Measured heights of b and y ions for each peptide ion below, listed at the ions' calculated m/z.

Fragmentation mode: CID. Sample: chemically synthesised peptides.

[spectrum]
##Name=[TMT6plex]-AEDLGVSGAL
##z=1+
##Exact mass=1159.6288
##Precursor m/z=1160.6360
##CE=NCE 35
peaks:
430.2499; 12 = b2
545.2769; 85 = b3
658.3609; 32 = b4
715.3824; 68 = b5
814.4508; 91 = b6
901.4828; 43 = b7
958.5043; 40 = b8
1029.5414; 100 = b9

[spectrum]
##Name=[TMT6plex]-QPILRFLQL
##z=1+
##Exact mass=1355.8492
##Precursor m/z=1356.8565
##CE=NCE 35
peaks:
455.2816; 6 = b2
568.3656; 33 = b3
676.4141; 8 = y5
681.4497; 35 = b4
789.4981; 9 = y6
837.5508; 34 = b5
902.5822; 2 = y7
984.6192; 13 = b6
999.6349; 41 = y8
1097.7032; 35 = b7
1225.7618; 100 = b8

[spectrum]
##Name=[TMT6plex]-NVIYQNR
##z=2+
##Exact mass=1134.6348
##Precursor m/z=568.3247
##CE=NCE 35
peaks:
175.1190; 31 = y1
289.1619; 1 = y2
290.6455; 1 = y4 2+
344.2131; 20 = b1
417.2205; 3 = y3
443.2816; 28 = b2
556.3656; 44 = b3
580.2838; 10 = y4
693.3679; 22 = y5
719.4290; 24 = b4
792.4363; 16 = y6
847.4875; 18 = b5
961.5305; 100 = b6

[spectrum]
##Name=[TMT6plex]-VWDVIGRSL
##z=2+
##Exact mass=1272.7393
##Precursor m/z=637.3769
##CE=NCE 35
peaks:
219.1339; 3 = y2
329.2386; 25 = b1
375.2350; 2 = y3
380.2216; 1 = y7 2+
432.2565; 8 = y4
515.3179; 13 = b2
528.3136; 34 = b7 2+
545.3406; 9 = y5
571.8296; 19 = b8 2+
630.3448; 100 = b3
644.4090; 92 = y6
729.4133; 28 = b4
759.4359; 14 = y7
842.4974; 23 = b5
899.5188; 8 = b6
945.5153; 43 = y8

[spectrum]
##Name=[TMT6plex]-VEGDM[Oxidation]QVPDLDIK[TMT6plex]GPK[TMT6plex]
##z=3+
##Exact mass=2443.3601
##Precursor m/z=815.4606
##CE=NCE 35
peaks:
329.2386; 5 = b1
376.2757; 6 = y1
444.3076; 8 = y4 2+
458.2812; 9 = b2
473.3285; 7 = y2
500.8496; 100 = y5 2+
515.3027; 2 = b3
530.3500; 19 = y3
558.3631; 7 = y6 2+
614.9051; 55 = y7 2+
630.3297; 31 = b4
672.4186; 2 = y8 2+
720.9449; 55 = y9 2+
770.4792; 6 = y10 2+
777.3651; 2 = b5
834.5084; 2 = y11 2+
887.6078; 9 = y4
905.4236; 7 = b6
908.0261; 12 = y12 2+
958.0160; 10 = b13 2+
986.5267; 5 = b14 2+
994.0504; 4 = y14 2+
1000.6919; 5 = y5
1004.4920; 17 = b7
1058.5717; 8 = y15 2+
1115.7189; 4 = y6
1216.5718; 15 = b9
1228.8030; 2 = y7
1440.8827; 13 = y9
1444.6827; 11 = b11

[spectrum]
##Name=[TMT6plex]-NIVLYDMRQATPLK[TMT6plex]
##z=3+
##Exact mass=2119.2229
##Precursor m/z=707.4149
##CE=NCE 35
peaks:
344.2131; 3 = b1
376.2757; 5 = y1
457.2972; 3 = b2
556.3656; 5 = b3
586.4125; 9 = y3
587.3524; 100 = y8 2+
617.8444; 4 = b8 2+
669.4497; 4 = b4
681.8737; 1 = b9 2+
687.4603; 5 = y4
726.3975; 1 = y10 2+
758.4974; 3 = y5
767.9161; 1 = b11 2+
782.9396; 2 = y11 2+
816.4425; 1 = b12 2+
832.5130; 7 = b5
872.9845; 3 = b13 2+
886.5559; 2 = y6
889.0158; 3 = y13 2+
947.5400; 37 = b6

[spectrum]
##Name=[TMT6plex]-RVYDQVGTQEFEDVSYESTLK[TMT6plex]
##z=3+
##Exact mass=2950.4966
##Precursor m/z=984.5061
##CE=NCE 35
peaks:
376.2757; 18 = y1
382.2186; 6 = b4 2+
446.2479; 1 = b5 2+
485.3397; 2 = b2
489.3598; 8 = y2
495.7821; 2 = b6 2+
524.2928; 2 = b7 2+
528.7924; 1 = y7 2+
574.8167; 3 = b8 2+
578.3266; 1 = y8 2+
590.4075; 8 = y3
638.8460; 3 = b9 2+
648.4031; 3 = b3
677.4395; 27 = y4
700.3613; 2 = y10 2+
703.3673; 16 = b10 2+
763.4300; 29 = b4
773.8956; 3 = y11 2+
776.9015; 9 = b11 2+
806.4821; 24 = y5
838.4169; 2 = y12 2+
841.4228; 24 = b12 2+
891.4886; 9 = b5
898.9363; 100 = b13 2+
902.4461; 6 = y13 2+
948.4705; 45 = b14 2+
952.9700; 76 = y14 2+
969.5454; 22 = y6
990.5570; 4 = b6
991.9865; 5 = b15 2+
1031.0149; 2 = y16 2+
1047.5785; 3 = b7
1056.5775; 37 = y7
1073.5182; 12 = b16 2+
1095.0442; 6 = y17 2+
1138.0394; 37 = b17 2+
1148.6261; 2 = b8
1155.6459; 20 = y8
1181.5554; 9 = b18 2+
1232.0793; 5 = b19 2+
1234.0894; 1 = y19 2+
1270.6729; 10 = y9
1276.6847; 3 = b9
1283.6235; 1 = y20 2+
1288.6213; 6 = b20 2+
1399.7155; 10 = y10
1405.7273; 3 = b10
1546.7838; 3 = y11
1552.7958; 1 = b11
1675.8264; 1 = y12
1681.8383; 1 = b12
1796.8652; 2 = b13

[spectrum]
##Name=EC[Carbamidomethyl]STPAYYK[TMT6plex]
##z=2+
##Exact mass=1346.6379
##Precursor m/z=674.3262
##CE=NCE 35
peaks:
290.0805; 4 = b2
376.2757; 24 = y1
377.1125; 5 = b3
387.2234; 2 = y4 2+
435.7498; 27 = y5 2+
478.1602; 11 = b4
486.2736; 6 = y6 2+
529.7896; 3 = y7 2+
539.3391; 57 = y2
575.2130; 2 = b5
609.8049; 13 = y8 2+
646.2501; 7 = b6
702.4024; 24 = y3
773.4395; 10 = y4
809.3134; 6 = b7
870.4922; 100 = y5
971.5400; 6 = y6
972.3768; 7 = b8
1058.5720; 8 = y7